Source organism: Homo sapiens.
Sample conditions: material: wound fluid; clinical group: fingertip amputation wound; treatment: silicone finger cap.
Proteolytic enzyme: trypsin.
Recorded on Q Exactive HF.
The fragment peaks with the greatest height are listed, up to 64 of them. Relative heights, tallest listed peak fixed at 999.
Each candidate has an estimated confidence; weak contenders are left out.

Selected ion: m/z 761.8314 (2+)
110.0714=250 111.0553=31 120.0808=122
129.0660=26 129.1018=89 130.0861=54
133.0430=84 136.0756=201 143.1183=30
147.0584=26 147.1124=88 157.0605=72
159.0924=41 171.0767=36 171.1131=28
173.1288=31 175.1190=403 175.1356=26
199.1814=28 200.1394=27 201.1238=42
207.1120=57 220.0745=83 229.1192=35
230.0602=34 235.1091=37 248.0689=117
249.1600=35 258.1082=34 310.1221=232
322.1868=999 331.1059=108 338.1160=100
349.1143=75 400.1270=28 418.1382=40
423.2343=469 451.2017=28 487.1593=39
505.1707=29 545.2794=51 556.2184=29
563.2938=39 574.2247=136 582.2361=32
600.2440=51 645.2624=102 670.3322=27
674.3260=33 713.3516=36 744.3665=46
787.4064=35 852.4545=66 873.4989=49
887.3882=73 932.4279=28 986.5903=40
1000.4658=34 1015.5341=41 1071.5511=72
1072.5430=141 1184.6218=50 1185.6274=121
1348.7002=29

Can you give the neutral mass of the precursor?
Applying (m/z − 1.00728) × 2 yields 1521.648 Da.

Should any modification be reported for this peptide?
Yes, as follows: carbamidomethylation on C1 and trioxidation on C10.

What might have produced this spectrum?
C[Carbamidomethyl]STSSLLEAC[Trioxidation]TFR, 0.90

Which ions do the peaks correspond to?
120.0808 = imm. F, 133.0430 = a(1), 173.1288 = internal-SL-CO, 175.1190 = y(1), 201.1238 = internal-SL, 220.0745 = a(2), 230.0602 = b(2)-H2O, 248.0689 = b(2), 322.1868 = y(2), 331.1059 = b(3)-H2O, 349.1143 = b(3), 418.1382 = b(4)-H2O, 423.2343 = y(3), 505.1707 = b(5)-H2O, 556.2184 = y(4)-H2O, 574.2247 = y(4), 645.2624 = y(5), 887.3882 = y(7), 1000.4658 = y(8)

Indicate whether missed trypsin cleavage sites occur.
The peptide contains none.

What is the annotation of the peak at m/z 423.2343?
The peak at m/z 423.2343 belongs to y(3), i.e. the last 3 residues (TFR), charge 1+.

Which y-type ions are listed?
y1, y2, y3, y4, y5, y7 and y8.